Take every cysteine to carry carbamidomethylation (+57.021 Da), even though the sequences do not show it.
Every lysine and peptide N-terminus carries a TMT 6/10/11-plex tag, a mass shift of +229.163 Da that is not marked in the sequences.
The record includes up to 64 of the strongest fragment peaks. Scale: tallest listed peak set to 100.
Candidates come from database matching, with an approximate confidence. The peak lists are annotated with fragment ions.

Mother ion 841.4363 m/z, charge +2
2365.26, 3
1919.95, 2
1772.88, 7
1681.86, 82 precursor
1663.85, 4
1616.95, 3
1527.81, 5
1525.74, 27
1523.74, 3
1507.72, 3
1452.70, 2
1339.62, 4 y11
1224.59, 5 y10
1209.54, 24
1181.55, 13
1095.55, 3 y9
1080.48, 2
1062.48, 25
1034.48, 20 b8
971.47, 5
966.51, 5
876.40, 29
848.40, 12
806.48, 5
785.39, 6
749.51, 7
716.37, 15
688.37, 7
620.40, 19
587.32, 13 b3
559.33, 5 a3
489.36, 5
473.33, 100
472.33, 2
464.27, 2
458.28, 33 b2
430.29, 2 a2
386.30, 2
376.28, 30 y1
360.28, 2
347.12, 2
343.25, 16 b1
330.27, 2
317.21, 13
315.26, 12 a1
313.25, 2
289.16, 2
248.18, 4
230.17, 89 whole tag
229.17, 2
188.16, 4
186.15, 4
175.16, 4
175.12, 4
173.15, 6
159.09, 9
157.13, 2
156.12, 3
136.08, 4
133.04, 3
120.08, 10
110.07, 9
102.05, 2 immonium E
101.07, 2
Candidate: IDESDGTSANSK - fairly high, 90%
Modifications: only the fixed ones | Intensity explained: 42% | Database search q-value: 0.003 | Protein match: Cylicin-1 (CYLC1, P35663) | Location: 558-569 | Measured neutral mass: 1680.858 Da | Residues whose order the peaks leave open: S4-S8, A9-S11

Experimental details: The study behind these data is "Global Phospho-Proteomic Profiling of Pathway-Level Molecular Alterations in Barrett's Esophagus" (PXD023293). Material from Homo sapiens was analysed. Conditions of this sample: material: esophageal biopsy; multiplexed: Barrett's esophagus, paired adjacent normal and non-Barrett's control biopsies. Proteolysis was carried out with trypsin. Run on Q Exactive HF-X. Processing: isotope clusters collapsed and converted to charge 1; other peaks left as measured.